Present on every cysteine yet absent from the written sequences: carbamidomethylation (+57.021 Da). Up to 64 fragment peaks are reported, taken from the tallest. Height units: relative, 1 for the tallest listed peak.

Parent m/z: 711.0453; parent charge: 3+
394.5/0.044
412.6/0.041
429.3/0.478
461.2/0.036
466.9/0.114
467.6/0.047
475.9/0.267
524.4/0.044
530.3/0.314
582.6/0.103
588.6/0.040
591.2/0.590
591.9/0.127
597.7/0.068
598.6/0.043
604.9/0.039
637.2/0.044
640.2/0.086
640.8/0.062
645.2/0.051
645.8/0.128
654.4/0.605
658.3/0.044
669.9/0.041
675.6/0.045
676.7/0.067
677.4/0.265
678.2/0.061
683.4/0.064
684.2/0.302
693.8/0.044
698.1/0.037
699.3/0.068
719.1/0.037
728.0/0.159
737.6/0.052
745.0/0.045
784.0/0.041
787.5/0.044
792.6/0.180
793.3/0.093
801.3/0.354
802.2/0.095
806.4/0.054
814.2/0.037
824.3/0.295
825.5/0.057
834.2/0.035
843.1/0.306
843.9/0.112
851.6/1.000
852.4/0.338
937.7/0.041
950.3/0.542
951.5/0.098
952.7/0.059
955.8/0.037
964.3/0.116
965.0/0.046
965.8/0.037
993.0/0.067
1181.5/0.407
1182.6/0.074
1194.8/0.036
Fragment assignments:
| m/z | ion |
|---|---|
| 429.3 | y4+ |
| 466.9 | b9-H2O++ |
| 475.9 | b9++ |
| 524.4 | b10++ |
| 530.3 | y5+ |
| 582.6 | y10-H2O++ |
| 591.2 | y10++ |
| 640.8 | y11++ |
| 645.8 | b12-NH3++ or b12-H2O++ |
| 654.4 | b12++ |
| 677.4 | y6+ |
| 678.2 | y6+ isotope |
| 698.1 | y12++ |
| 728.0 | b13++ |
| 792.6 | b14-H2O++ |
| 801.3 | b14++ |
| 824.3 | y7+ |
| 825.5 | y7+ isotope |
| 843.1 | b15-H2O++ |
| 851.6 | b15++ or b8+ |
| 937.7 | y8+ |
| 950.3 | b9+ |
| 951.5 | b9+ isotope |
| 964.3 | b17++ |
| 993.0 | b18++ |
| 1181.5 | y10+ |
| 1182.6 | y10+ isotope |
Best match: GHVENSLNVPFLFFTPQGK
Posterior probability: 0.99
Alternative assignments: -
Mods: none; Chemical formula: C100H147N25O27; Theoretical neutral mass: 2130.0898 Da; Error: +11.4 ppm; Share of listed intensity explained: 73%; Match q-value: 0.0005; Measured neutral mass: 2130.114 Da

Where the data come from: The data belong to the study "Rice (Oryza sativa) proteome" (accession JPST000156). The analysed material came from Oryza sativa. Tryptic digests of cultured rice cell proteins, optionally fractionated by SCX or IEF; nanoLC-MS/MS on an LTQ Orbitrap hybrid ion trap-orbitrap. Proteolysis was carried out with trypsin. Recorded on LTQ Orbitrap. MS2 resolution: low (0.5 m/z tolerance).